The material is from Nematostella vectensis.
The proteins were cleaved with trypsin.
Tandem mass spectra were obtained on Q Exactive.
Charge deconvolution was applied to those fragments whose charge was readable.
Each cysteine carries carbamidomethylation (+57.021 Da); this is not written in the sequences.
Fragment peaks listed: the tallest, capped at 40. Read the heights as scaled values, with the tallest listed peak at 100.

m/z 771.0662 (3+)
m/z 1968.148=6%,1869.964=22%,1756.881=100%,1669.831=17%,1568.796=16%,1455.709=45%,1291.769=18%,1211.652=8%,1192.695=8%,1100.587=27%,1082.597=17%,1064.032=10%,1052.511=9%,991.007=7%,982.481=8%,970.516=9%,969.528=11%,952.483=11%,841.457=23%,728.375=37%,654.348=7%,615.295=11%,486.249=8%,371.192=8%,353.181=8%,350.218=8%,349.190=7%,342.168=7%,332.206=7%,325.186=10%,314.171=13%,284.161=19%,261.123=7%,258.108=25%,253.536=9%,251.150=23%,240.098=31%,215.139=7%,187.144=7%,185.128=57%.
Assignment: ALEQLSTIEDELQILEHMAK
Probability correct: 99%
Mods: none
Formula: C100H167N25O35S
Calculated monoisotopic mass: 2310.1777 Da
Intensity explained: 74%
Cleavages seen: 15 of 19
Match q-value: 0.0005
Protein: Immunoglobulin-binding protein 1 (NEMVEDRAFT_v1g238312, A7RHJ2)
Position in protein: 199-218
Observed mass: 2310.177 Da
Residues the ladder does not order: A1-L2, E9-D10, M18-K20
Identified fragments:
b2	185.128
int TI-CO	187.144
int TI	215.139
int EQ-H2O	240.098
int EQ	258.108
b3	314.171
y3	349.190
int LEQ-H2O	353.181
int LEQ	371.192
y4	486.249
y5	615.295
y6	728.375
y7	841.457
y8-NH3	952.483
y8	969.528
y17-NH3++	991.007
y18++	1064.032
y9	1082.597
y10	1211.652
y12	1455.709
y13	1568.796
y14	1669.831
y15	1756.881
y16	1869.964